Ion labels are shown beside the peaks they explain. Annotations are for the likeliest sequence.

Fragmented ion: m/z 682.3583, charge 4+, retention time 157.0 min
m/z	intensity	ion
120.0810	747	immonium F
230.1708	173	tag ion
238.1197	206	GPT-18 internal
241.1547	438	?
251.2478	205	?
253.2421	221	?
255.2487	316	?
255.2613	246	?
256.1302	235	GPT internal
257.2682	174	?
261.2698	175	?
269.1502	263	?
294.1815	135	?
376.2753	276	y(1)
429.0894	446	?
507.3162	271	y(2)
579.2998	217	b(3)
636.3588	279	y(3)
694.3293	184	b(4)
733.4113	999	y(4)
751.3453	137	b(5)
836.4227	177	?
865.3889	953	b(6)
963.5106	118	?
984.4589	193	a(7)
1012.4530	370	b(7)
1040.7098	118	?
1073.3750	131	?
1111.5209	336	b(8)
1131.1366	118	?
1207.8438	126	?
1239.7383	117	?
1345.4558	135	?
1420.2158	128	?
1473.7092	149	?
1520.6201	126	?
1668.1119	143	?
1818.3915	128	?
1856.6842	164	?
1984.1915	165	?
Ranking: {"[TMT6plex]-GYEN[Deamidated]GNFVGPTIISNVTPEMK[TMT6plex]": 0.99}
Modifications: a TMT 6/10/11-plex tag on the N-terminus, deamidation on N4 and a TMT 6/10/11-plex tag on K21; Formula: C116[13C]8H194N26[15N]2O38S; Calculated mass: 2725.4039 Da; Share of listed intensity explained: 54%; Cleavages seen: 10 of 20; Source protein: Methylmalonate-semialdehyde/malonate-semialdehyde dehydrogenase [acylating], mitochondrial (A0A3Q2EJU0); Species: Cyprinodon variegatus; Observed mass: 2725.404 Da; Order taken from the database: G1-E3, G9-T17

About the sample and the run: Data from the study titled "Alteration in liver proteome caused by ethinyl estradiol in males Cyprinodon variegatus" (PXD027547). The sample is from Cyprinodon variegatus. Recorded for this sample: run type: fraction series; material: liver; sex: male; TMT mix: 5 ethinyl estradiol 100 ng/L pools and 5 solvent control (DMSO) pools; time: 7 days exposure. The digesting enzyme was trypsin. The spectra were recorded on LTQ Orbitrap Elite.